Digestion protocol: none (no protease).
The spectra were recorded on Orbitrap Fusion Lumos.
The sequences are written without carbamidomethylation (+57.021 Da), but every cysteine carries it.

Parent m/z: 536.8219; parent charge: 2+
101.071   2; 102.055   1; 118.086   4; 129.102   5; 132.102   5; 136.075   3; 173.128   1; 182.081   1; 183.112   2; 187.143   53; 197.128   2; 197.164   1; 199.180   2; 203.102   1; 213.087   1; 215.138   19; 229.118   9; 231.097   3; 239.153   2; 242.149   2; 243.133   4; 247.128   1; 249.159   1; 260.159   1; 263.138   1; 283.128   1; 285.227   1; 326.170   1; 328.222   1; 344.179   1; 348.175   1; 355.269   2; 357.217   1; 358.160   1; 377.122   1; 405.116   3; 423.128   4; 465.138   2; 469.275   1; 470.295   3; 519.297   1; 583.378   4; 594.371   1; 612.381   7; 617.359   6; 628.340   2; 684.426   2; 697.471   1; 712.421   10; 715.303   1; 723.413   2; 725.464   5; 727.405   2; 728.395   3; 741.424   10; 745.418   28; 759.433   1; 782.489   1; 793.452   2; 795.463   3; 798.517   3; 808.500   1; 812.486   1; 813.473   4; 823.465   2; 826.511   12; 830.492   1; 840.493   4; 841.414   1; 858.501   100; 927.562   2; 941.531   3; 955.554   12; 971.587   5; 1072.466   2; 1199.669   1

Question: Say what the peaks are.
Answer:
118.086  y1
247.128  y2
348.175  y3
617.359  y5
745.418  y6
858.501  y7
971.587  y8
215.138  b2
328.222  b3
612.381  b5
725.464  b6
826.511  b7
955.554  b8
229.118  y2-18
727.405  y6-18
728.395  y6-17
840.493  y7-18
197.128  b2-18
594.371  b5-18
808.500  b7-18
469.275  b8-18^2
187.143  a2
697.471  a6
798.517  a7
927.562  a8
203.102  internal TE-28
213.087  internal TE-18
231.097  internal TE
242.149  internal LQ
326.170  internal LTE-18
344.179  internal LTE
101.071  immonium Q
102.055  immonium E

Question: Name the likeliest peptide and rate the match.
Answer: TLLQRLTEV
Reliability: very high, 99%

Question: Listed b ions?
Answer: b2, b3, b5, b6, b7 and b8.

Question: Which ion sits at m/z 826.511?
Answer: m/z 826.511 is due to b7, that is, the first 7 residues (TLLQRLT), charge 1+.

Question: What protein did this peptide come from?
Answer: Centriolin (CNTRL, Q7Z7A1, Homo sapiens), residues 648 to 656.